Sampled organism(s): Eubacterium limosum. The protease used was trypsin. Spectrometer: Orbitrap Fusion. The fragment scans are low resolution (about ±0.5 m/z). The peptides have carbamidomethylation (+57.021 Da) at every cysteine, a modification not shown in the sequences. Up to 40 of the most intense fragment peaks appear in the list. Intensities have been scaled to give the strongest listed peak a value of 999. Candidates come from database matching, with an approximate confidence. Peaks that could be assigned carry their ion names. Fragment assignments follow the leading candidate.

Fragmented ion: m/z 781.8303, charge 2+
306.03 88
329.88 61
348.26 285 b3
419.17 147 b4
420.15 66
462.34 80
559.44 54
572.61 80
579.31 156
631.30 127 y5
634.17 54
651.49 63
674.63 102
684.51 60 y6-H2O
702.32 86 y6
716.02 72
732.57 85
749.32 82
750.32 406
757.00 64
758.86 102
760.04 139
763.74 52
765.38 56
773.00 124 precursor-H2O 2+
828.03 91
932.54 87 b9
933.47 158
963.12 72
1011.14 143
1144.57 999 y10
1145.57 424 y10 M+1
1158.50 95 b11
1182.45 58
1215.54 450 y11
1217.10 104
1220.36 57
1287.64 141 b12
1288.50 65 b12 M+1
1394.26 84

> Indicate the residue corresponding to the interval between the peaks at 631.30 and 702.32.
gap=71.02; residue=alanine (A); residue mass=71.04

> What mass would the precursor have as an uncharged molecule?
Subtract 1.00728 from the m/z and multiply the result by 2: 1561.646 Da.

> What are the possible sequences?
{"M[Oxidation]AEAPSEEAPEEEK": "99%"}

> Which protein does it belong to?
Corrinoid adenosyltransferase (B2M23_06185, A0AAC9QSY6), residues 188 to 201 (shared; other genes: 1).

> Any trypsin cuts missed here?
Zero.